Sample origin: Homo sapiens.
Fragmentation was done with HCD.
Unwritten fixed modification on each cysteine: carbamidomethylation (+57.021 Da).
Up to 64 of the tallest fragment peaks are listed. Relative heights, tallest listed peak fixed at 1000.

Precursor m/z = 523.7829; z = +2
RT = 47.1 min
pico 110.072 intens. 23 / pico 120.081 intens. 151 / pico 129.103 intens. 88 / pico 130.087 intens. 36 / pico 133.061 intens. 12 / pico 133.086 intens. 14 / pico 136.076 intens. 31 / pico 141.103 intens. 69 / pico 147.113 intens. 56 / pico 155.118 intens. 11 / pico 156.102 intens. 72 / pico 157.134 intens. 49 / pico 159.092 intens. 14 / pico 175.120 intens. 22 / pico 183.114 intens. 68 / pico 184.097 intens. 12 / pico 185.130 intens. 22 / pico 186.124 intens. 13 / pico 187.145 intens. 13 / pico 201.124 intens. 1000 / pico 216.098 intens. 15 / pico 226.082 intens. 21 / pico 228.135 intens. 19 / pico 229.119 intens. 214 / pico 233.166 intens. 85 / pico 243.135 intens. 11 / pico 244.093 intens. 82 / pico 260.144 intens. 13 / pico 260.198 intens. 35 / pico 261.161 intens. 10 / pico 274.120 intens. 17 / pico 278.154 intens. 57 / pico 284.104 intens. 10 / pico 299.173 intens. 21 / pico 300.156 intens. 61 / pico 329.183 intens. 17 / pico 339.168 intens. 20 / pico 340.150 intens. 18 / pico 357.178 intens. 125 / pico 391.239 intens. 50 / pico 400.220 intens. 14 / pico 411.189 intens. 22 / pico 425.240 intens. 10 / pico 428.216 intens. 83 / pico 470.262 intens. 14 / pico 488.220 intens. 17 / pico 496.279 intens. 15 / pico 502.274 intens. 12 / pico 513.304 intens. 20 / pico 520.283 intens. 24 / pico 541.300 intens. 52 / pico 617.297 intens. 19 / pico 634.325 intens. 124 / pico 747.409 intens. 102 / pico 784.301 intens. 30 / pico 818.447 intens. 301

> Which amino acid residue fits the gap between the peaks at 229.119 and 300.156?
The gap amounts to 71.037; the matching residue is alanine (A) at residue mass 71.037.

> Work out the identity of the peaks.
147.113 (y1+), 278.154 (y2+), 391.239 (y3+), 520.283 (y4+), 634.325 (y5+), 747.409 (y6+), 818.447 (y7+), 229.119 (b2+), 300.156 (b3+), 129.103 (y1-H2O+), 130.087 (y1-NH3+), 260.144 (y2-H2O+), 502.274 (y4-H2O+), 617.297 (y5-NH3+), 201.124 (a2+), 157.134 (internal IA-CO), 185.130 (internal IA), 216.098 (internal NE-CO), 226.082 (internal NE-H2O), 228.135 (internal IN), 243.135 (internal EL), 244.093 (internal NE), 299.173 (internal AIN), 339.168 (internal INE-H2O), 357.178 (internal INE), 428.216 (internal AINE), 470.262 (internal INEL), 488.220 (internal NELM)

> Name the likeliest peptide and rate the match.
DIAINELMK (99%)

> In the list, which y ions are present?
y1, y2, y3, y4, y5, y6 and y7.

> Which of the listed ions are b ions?
b2 and b3.